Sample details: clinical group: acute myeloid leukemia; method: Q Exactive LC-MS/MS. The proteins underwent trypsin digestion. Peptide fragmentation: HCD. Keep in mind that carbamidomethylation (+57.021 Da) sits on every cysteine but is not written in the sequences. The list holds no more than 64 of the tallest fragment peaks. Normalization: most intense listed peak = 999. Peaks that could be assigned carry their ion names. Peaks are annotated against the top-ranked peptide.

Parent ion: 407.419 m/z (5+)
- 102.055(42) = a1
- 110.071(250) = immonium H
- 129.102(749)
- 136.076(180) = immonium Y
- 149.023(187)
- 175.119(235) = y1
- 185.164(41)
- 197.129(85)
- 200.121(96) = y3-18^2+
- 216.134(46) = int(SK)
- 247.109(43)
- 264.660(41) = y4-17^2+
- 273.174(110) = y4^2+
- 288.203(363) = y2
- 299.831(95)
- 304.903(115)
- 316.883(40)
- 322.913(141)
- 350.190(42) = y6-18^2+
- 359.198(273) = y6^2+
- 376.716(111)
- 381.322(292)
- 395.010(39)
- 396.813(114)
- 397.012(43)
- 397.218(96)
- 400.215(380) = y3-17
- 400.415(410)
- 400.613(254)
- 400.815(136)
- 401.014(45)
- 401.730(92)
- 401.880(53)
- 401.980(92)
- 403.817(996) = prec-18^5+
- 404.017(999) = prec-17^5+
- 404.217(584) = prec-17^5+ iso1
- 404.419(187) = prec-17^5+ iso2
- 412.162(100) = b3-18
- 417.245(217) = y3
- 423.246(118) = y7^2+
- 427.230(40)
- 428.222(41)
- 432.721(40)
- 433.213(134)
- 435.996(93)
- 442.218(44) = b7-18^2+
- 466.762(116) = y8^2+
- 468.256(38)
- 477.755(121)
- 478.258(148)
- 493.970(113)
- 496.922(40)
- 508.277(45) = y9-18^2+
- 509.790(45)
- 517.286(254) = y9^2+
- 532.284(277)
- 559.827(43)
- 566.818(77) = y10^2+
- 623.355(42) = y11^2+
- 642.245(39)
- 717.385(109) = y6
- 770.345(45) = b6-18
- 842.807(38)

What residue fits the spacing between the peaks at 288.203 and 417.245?
That is a gap of 129.042, so it matches glutamate (E) (residue mass 129.043).

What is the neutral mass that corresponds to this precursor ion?
From (m/z − 1.00728) × 5 we get 2032.059 Da.

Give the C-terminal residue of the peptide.
It is arginine (R).

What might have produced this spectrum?
EYHTEKLVTSKGDKELR - 0.99

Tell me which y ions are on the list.
y1, y2, y3, y4, y6, y7, y8, y9, y10 and y11.

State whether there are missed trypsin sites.
3 missed: after K6, K11 and K14.

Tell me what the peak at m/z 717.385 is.
mz=717.385; ion=y6; description=the last 6 residues (GDKELR), charge 1+